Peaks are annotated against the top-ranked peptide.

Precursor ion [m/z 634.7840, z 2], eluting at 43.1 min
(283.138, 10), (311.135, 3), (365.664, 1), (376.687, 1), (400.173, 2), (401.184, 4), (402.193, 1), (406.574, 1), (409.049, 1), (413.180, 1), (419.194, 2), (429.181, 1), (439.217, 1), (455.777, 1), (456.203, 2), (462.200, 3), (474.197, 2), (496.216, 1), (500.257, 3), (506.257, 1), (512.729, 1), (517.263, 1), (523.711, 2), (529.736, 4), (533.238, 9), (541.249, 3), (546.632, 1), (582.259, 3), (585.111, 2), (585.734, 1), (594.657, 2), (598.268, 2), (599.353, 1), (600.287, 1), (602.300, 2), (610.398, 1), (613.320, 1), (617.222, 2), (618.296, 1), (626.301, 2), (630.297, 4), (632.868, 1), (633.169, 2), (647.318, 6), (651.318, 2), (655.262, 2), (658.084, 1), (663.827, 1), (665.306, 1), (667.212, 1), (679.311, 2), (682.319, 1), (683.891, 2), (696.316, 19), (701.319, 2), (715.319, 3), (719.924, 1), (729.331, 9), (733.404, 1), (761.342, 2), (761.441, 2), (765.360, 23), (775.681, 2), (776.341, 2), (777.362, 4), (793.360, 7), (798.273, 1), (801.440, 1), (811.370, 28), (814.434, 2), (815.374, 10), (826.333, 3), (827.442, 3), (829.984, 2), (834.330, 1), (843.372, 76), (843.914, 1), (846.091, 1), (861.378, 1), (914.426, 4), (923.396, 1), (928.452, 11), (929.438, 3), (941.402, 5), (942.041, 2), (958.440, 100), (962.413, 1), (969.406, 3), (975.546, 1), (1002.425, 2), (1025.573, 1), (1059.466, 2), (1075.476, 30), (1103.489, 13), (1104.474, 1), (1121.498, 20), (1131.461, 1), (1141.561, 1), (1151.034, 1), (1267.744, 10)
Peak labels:
| m/z | ion |
|---|---|
| 811.370 | y6 |
| 958.440 | y7 |
| 1121.498 | y8 |
| 311.135 | b2 |
| 729.331 | b5 |
| 843.372 | b6 |
| 1103.489 | b8 |
| 679.311 | y5-NH3 |
| 793.360 | y6-H2O |
| 941.402 | y7-NH3 |
| 1104.474 | y8-NH3 |
| 413.180 | b6-H2O^2+ |
| 923.396 | b7-NH3 |
| 462.200 | b7-NH3^2+ |
| 815.374 | a6 |
| 533.238 | internal-FDRN |
| 582.259 | internal-YFDR |
Match: FYFDRNPYF
Conf.: 0.99
PTMs: none
Formula: C64H77N13O15
Calculated mass: 1267.5662 Da
Matched intensity: 54%
Cleavages seen: 6 of 8
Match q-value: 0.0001
From protein: Testis-specific Y-encoded-like protein 5 (TSPYL5, Q86VY4)
Protein positions: 296-304
Species: Homo sapiens
Stretches of unproven order: D4-R5, P7-Y8

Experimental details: Sample origin: Homo sapiens. Pleural effusion cells lysed; HLA class I complexes immunoprecipitated with W6/32 on Protein A resin, eluted with 10% acetic acid, filtered through a 5 kDa cutoff; Evosep One Whisper 20 SPD, timsTOF Pro 2 DDA with iRT peptides. Sample details: material: pleural effusion cells; clinical group: epithelioid malignant pleural mesothelioma; extract: HLA class I peptides (W6/32 immunoprecipitation). The experiment did not involve protease digestion of the sample. Data were collected on Bruker Daltonics timsTOF series.